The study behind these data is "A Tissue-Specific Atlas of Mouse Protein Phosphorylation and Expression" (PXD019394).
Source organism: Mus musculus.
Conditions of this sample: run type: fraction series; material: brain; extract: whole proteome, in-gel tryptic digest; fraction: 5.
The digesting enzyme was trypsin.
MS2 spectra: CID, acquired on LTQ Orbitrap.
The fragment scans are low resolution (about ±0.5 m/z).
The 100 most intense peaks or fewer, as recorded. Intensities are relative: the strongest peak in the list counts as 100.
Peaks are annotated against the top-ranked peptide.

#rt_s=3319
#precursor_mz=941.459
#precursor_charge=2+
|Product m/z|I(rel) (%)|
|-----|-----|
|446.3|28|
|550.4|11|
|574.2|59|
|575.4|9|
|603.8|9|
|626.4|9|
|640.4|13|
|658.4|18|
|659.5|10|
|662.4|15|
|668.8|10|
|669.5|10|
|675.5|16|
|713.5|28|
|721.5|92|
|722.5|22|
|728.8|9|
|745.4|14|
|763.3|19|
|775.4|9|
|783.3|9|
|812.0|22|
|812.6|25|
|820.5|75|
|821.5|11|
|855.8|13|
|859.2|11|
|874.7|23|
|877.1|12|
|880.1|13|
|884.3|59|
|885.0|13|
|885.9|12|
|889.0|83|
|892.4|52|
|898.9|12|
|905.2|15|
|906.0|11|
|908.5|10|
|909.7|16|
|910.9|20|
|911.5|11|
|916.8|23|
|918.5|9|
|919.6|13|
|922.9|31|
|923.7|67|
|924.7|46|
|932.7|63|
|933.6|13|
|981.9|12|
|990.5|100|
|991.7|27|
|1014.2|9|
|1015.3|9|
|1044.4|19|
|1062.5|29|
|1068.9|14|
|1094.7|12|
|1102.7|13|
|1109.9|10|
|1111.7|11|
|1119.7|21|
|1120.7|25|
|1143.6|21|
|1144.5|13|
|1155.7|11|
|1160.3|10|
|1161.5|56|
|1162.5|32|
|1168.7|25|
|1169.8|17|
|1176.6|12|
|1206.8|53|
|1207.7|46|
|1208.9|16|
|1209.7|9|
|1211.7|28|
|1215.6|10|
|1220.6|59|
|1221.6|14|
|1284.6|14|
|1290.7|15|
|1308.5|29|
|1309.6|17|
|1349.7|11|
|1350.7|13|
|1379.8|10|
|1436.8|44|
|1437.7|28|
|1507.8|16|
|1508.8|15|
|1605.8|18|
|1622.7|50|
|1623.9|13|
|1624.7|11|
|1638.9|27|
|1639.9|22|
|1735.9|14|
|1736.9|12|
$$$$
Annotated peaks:
m/z 990.5: y9
m/z 721.5: y6
m/z 820.5: y7
m/z 932.7: prec-H2O^2
m/z 1220.6: y11
m/z 884.3: y16^2
m/z 574.2: y5
m/z 1161.5: b11
m/z 892.4: b8
m/z 1622.7: b15
m/z 1436.8: y13
m/z 1162.5: b11+i
m/z 1062.5: b10
m/z 1437.7: y13+i
m/z 446.3: b4
m/z 991.7: y9+i
m/z 1638.9: y15
m/z 722.5: y6+i
m/z 1639.9: y15+i
m/z 1143.6: b11-H2O
m/z 1119.7: y10
m/z 763.3: b7
m/z 1044.4: b10-H2O
m/z 675.5: y12^2
m/z 1507.8: b14
m/z 1290.7: b12-H2O
m/z 1508.8: b14+i
m/z 662.4: b6
m/z 1221.6: y11+i
m/z 1735.9: b16
m/z 933.6: y8
m/z 1623.9: b15+i
m/z 1736.9: b16+i
m/z 1349.7: y12
m/z 821.5: y7+i
m/z 1379.8: b13
m/z 575.4: y5+i
Proposed peptide: DKSDSETEGLVFAQDLK
Estimated confidence: confident, 99%
Mods: none
Chemical formula: C80H128N20O32
Monoisotopic mass: 1880.9004 Da
Intensity explained: 51%
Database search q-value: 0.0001
Protein match: Band 4.1-like protein 1 (Epb41l1, Q9Z2H5)
Protein positions: 646-662
Measured neutral mass: 1880.903 Da
Residues the ladder does not order: S3-D4